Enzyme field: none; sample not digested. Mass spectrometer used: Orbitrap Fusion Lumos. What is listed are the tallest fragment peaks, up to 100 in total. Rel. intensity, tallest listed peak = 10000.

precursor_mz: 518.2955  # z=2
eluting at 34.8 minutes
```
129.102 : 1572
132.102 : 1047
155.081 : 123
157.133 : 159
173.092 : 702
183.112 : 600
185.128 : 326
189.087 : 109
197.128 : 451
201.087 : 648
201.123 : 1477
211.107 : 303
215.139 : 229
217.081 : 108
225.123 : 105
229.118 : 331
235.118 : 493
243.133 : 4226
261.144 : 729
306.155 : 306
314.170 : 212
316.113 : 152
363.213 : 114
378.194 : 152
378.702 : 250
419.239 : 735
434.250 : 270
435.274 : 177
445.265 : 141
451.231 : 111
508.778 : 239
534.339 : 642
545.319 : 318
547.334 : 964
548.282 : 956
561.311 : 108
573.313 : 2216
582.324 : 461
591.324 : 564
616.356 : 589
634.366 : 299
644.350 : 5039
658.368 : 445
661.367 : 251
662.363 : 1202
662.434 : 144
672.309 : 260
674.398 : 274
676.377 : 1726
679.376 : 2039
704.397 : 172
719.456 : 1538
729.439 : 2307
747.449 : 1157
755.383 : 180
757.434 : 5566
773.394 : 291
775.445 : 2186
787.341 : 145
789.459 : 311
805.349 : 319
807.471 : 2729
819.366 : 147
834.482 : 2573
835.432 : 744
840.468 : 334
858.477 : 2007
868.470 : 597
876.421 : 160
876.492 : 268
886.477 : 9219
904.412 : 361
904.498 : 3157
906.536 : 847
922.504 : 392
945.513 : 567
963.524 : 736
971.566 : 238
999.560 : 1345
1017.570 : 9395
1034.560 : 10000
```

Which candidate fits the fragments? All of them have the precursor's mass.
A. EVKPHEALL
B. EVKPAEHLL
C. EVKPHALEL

Final answer: C, EVKPHALEL.

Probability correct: 99%
Assignments: y1 at 132.102, y2 at 261.144, y4 at 445.265, y5 at 582.324, y6 at 679.376, y7 at 807.471, y8 at 906.536, b2 at 229.118, b5 at 591.324, b6 at 662.363, b7 at 775.445, y2-H2O at 243.133, y6-H2O at 661.367, y7-H2O at 789.459, b2-H2O at 211.107, b5-H2O at 573.313, b6-H2O at 644.350, b7-H2O at 757.434, b8-H2O at 886.477, a2 at 201.123, a6 at 634.366, a7 at 747.449, internal AL-CO at 157.133, internal AL at 185.128, internal PH at 235.118, internal PHA at 306.155, internal ALE at 314.170, internal KPH at 363.213, internal PHAL at 419.239, internal KPHA at 434.250, internal HALE at 451.231, internal PHALE at 548.282
Likely also present: AEDGKVRIF, charge 2, m/z 517.79; its peaks: b2 at 201.087, b3 at 316.113, y3 at 435.274, y4 at 534.339, y5 at 662.434, y6 at 719.456, y7 at 834.482, y8 at 963.524